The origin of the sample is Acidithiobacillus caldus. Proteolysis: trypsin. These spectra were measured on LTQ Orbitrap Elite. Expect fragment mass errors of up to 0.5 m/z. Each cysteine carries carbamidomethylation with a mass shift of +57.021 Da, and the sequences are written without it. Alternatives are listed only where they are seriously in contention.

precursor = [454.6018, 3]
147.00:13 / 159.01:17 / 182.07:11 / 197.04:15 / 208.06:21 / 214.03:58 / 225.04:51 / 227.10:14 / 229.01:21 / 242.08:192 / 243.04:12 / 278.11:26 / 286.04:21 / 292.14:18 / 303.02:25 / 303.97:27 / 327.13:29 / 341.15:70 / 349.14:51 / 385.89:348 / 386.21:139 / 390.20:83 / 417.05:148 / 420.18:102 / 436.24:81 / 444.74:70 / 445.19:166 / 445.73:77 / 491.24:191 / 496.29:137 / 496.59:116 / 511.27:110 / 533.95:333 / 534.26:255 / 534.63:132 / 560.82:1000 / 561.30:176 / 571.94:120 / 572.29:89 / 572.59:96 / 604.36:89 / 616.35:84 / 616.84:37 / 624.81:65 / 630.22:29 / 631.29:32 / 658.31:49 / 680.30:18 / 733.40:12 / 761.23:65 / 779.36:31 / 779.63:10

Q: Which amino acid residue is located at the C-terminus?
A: Residue: arginine (R).

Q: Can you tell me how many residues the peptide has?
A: 12 residues long.

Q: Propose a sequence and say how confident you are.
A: LQVEIPVHLSAR
Match probability: 99%

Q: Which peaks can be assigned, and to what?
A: a2 at 214.03, b2-NH3 at 225.04, b2 at 242.08, y7++ or b7++ at 390.20, y11+++ at 417.05, y9++ at 511.27, y10++ at 560.82, y11++ at 624.81, b6 at 680.30

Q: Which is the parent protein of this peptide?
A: Chaperone protein DnaJ (BAE30_05965, A0A1E7YX84), residues 315 to 326.

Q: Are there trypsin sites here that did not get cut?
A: There are none.

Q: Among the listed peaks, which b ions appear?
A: b2 and b6.